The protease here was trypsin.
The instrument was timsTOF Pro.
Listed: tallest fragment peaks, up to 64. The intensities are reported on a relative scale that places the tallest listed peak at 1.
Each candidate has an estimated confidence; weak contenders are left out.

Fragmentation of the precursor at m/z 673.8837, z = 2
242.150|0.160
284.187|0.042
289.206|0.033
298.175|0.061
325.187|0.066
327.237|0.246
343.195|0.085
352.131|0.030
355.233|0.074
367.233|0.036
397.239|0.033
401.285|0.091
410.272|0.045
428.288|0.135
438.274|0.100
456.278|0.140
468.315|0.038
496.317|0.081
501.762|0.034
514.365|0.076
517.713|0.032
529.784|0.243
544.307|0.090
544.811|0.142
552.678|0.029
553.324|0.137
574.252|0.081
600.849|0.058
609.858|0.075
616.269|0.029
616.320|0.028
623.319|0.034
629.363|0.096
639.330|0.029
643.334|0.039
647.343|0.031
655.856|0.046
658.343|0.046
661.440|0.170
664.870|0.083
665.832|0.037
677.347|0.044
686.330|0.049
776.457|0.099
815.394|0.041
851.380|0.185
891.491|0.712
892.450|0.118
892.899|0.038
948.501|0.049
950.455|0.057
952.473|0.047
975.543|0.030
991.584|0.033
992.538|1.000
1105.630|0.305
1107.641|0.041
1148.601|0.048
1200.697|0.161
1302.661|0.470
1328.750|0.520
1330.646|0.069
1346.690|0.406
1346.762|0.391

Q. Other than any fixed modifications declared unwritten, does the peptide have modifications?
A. Yes, report deamidation on N6.

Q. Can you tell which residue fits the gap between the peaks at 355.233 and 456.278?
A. The gap comes to 101.045. The residue that fits is threonine (T), residue mass 101.048.

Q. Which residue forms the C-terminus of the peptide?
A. R = arginine.

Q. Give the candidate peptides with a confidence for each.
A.
1. AGLLTN(+0.98)DFLLLR - 99%

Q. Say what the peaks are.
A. y3 +LLR (401.29); y4 +L (514.37); y5 +F (661.44); y6 +D (776.46); y7 +N(+0.98) (891.49); y8 +T (992.54); y9 +L (1105.63); y9++ (553.32); y10++ +L (609.86); b3 +AGL (242.15); b4 +L (355.23); b5 +T (456.28); b7 +N(+0.98)D (686.33); y9-H2O++ (544.31); y9-NH3++ (544.81); y10-H2O (1200.70); y10-H2O++ (600.85); y11-H2O++ (629.36); b5-H2O (438.27); b8-H2O (815.39); a4 (327.24); a5 (428.29); a7 (658.34); p-H2O++ (664.87); p (1346.76)